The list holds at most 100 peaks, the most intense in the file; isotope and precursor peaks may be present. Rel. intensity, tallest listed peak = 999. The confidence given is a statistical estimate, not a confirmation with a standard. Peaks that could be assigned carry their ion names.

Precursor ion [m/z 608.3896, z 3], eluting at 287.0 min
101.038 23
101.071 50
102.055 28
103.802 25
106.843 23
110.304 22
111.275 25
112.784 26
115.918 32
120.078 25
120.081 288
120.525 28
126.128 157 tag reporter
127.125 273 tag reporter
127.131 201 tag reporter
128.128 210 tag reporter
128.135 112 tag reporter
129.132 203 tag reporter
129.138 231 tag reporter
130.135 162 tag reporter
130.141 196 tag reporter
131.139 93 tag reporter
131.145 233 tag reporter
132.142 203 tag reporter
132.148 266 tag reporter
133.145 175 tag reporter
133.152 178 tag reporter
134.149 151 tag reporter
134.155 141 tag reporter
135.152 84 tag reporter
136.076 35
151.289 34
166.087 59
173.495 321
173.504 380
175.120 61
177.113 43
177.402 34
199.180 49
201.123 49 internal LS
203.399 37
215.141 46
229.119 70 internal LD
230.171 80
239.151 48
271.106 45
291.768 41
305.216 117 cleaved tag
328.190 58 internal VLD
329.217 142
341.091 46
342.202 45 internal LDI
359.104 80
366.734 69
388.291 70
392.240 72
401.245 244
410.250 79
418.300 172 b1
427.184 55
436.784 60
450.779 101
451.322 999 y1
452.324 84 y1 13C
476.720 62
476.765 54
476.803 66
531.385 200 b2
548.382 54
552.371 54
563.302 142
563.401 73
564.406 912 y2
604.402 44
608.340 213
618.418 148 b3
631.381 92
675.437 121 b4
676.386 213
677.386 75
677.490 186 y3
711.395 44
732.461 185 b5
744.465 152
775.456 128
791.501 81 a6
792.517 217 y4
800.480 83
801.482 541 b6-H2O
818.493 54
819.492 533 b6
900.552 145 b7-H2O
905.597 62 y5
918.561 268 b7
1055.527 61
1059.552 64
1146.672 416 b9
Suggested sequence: (tmtpro)-LLSGGSVLDIIK(tmtpro) 0.99
Mods: a TMTpro tag on the N-terminus and a TMTpro tag on K12 | Calculated mass: 1822.1425 Da | Matched intensity: 66% | Bond coverage: 11 of 11 | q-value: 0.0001 | Order not shown by the fragments: none

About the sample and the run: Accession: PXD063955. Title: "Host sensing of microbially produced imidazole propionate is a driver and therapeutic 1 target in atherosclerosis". Species sampled: Mus musculus. Protease used: trypsin. The peptide ions were fragmented by HCD; the mass spectrometer was Orbitrap Fusion.